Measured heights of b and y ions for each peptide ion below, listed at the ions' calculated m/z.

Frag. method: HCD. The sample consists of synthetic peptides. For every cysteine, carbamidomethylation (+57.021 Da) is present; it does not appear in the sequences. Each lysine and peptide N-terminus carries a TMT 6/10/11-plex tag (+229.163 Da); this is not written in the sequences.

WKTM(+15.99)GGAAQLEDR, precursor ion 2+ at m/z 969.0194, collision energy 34
* 175.119; 100 <y1>
* 290.146; 43 <y2>
* 416.250; 19 <b1>
* 419.188; 6 <y3>
* 532.273; 5 <y4>
* 639.357; 2 <b8^2+>
* 660.331; 4 <y5>
* 703.387; 9 <b9^2+>
* 731.368; 6 <y6>
* 759.929; 3 <b10^2+>
* 773.507; 19 <b2>
* 802.405; 3 <y7>
* 824.450; 4 <b11^2+>
* 874.555; 8 <b3>
* 881.964; 11 <b12^2+>
* 916.448; 16 <y9>
* 1021.591; 2 <b4>
* 1063.484; 1 <y10>
* 1164.531; 3 <y11>
* 1762.920; 2 <b12>

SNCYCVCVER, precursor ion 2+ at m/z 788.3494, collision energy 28
* 175.119; 100 <y1>
* 304.162; 15 <y2>
* 317.202; 34 <b1>
* 403.230; 9 <y3>
* 431.245; 16 <b2>
* 563.261; 31 <y4>
* 591.276; 27 <b3>
* 662.329; 16 <y5>
* 754.339; 34 <b4>
* 822.360; 18 <y6>
* 914.370; 42 <b5>
* 985.423; 29 <y7>
* 1013.438; 59 <b6>
* 1145.454; 16 <y8>
* 1173.469; 24 <b7>
* 1259.497; 29 <y9>
* 1272.537; 21 <b8>
* 1401.580; 56 <b9>

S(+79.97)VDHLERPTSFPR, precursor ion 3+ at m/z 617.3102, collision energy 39
* 175.119; 77 <y1>
* 210.124; 2 <y3^2+>
* 272.172; 16 <y2>
* 304.164; 100 <y5^2+>
* 352.690; 4 <y6^2+>
* 374.665; 9 <b4^2+>
* 397.169; 6 <b1>
* 419.240; 4 <y3>
* 430.741; 12 <y7^2+>
* 495.262; 4 <y8^2+>
* 506.272; 6 <y4>
* 551.804; 5 <y9^2+>
* 607.320; 5 <y5>
* 611.264; 7 <b3>
* 620.333; 80 <y10^2+>
* 677.847; 4 <y11^2+>
* 704.373; 47 <y6>

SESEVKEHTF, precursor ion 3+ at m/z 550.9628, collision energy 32
* 166.086; 3 <y1>
* 267.134; 8 <y2>
* 404.193; 4 <y3>
* 446.245; 3 <b2>
* 495.285; 2 <y6^2+>
* 559.827; 34 <b6^2+>
* 624.348; 100 <b7^2+>
* 662.319; 12 <b4>
* 692.877; 25 <b8^2+>
* 761.388; 2 <b5>
* 890.493; 2 <y5>

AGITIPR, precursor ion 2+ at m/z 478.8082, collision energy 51
* 175.119; 72 <y1>
* 272.172; 45 <y2>
* 301.207; 29 <b1>
* 358.229; 100 <b2>
* 385.256; 7 <y3>
* 471.313; 77 <b3>
* 486.303; 5 <y4>
* 572.361; 27 <b4>
* 599.388; 1 <y5>
* 656.409; 2 <y6>

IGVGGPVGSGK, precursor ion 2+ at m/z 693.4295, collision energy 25
* 343.254; 100 <b1>
* 376.276; 19 <y1>
* 400.276; 28 <b2>
* 433.297; 19 <y2>
* 499.344; 78 <b3>
* 520.329; 19 <y3>
* 556.366; 35 <b4>
* 577.351; 54 <y4>
* 613.387; 35 <b5>
* 773.472; 37 <y6>
* 809.508; 30 <b7>
* 830.493; 28 <y7>
* 887.515; 65 <y8>
* 986.583; 17 <y9>
* 1043.605; 53 <y10>